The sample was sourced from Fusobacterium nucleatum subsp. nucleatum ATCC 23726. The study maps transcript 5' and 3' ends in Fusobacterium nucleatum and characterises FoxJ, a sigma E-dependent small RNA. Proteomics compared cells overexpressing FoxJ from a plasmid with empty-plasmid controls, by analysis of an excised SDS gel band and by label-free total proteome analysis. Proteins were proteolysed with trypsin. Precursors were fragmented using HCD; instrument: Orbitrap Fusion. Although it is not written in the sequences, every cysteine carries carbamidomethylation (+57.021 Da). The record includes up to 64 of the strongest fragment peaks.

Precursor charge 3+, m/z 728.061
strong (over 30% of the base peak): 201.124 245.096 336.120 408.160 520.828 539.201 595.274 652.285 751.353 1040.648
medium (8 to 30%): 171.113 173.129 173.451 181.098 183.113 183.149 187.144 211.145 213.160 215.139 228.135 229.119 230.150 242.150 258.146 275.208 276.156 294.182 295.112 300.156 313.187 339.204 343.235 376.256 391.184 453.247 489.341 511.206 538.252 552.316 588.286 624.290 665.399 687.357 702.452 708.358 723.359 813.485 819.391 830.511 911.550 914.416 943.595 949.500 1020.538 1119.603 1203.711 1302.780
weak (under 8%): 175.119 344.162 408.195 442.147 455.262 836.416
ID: DIPM(ox)YMIVYPLQNVITKK (0.55); or DIPMYM(ox)IVYPLQNVITKK (0.45)
The site of the modification is ambiguous.
Source protein: ABC transporter, substrate-binding protein, family 5 (oppA3, D5RBV3) | Measured neutral mass: 2181.161 Da
Peaks accounted for for the first candidate: 201.12 [a2], 1040.65 [y9], 652.29 [int. PM(ox)YMI], 539.20 [int. PM(ox)YM], 751.35 [int. PM(ox)YMIV], 408.16 [int. PM(ox)Y], 520.83 [y9++], 1203.71 [y10], 830.51 [y7], 943.60 [y8], 552.32 [int. PLQNV], 702.45 [y6], 376.26 [y3], 813.49 [y7-NH3], 343.24 [int. ITK], 1302.78 [y11], 339.20 [int. PLQ], 489.34 [y4], 229.12 [b2], 665.40 [int. PLQNVI], 453.25 [int. PLQN], 275.21 [y2], 442.15 [int. M(ox)YM], 455.26 [int. LQNV], 408.20 [int. YMI]